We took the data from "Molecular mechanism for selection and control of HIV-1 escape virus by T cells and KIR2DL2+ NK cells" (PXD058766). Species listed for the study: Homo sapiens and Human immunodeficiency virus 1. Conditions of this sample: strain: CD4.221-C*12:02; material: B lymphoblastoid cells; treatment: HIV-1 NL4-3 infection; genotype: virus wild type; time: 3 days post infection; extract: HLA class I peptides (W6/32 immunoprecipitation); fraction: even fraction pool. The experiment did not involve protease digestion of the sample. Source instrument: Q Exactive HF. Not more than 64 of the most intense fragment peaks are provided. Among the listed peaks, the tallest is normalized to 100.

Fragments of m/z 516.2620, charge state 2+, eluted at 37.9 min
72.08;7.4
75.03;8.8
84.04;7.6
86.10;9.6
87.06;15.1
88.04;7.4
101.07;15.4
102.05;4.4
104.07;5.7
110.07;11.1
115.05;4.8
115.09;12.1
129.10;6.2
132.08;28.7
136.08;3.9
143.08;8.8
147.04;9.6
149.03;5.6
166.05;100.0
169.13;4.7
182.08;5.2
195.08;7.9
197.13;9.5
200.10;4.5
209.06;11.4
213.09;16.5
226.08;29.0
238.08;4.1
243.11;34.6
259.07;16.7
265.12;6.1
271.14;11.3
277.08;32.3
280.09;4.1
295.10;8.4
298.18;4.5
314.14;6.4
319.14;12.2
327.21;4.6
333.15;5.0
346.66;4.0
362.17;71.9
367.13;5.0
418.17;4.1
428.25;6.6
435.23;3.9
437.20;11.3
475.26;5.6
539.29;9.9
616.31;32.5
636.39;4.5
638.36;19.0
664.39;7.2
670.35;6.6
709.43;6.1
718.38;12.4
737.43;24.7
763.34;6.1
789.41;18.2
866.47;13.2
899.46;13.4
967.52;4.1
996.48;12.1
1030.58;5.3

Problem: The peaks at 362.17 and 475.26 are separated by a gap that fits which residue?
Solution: Peak-to-peak difference 113.09; matches leucine or isoleucine (L/I), residue mass 113.08.

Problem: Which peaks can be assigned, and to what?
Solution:
- y1, 166.05
- y3, 362.17
- b2, 243.11
- b2-NH3, 226.08
- y7, 789.41
- immonium Q, 101.07
- a1, 87.06
- y8-H2O, 899.46
- b8, 866.47
- y6, 718.38
- immonium L/I, 86.10
- internal PV, 197.13
- immonium Q-NH3, 84.04
- immonium D, 88.04
- immonium V, 72.08
- internal ADKI, 428.25
- b6, 670.35
- b3, 314.14
- y2, 265.12
- y4, 475.26
- internal PV-CO, 169.13
- internal QA, 200.10
- y3-CH4SO, 298.18
- y1-CH4SO, 102.05

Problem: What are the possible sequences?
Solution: NQADKIPVM[+15.9949]
Confidence in the match: 99%

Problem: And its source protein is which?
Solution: Phospholipase DDHD1 (DDHD1, Q8NEL9, Homo sapiens), residues 279 to 287.

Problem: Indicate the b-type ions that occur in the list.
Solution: b2, b3, b6 and b8.

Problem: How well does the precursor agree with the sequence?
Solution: That is an error of -2.2 ppm, since the calculated m/z is 516.2631.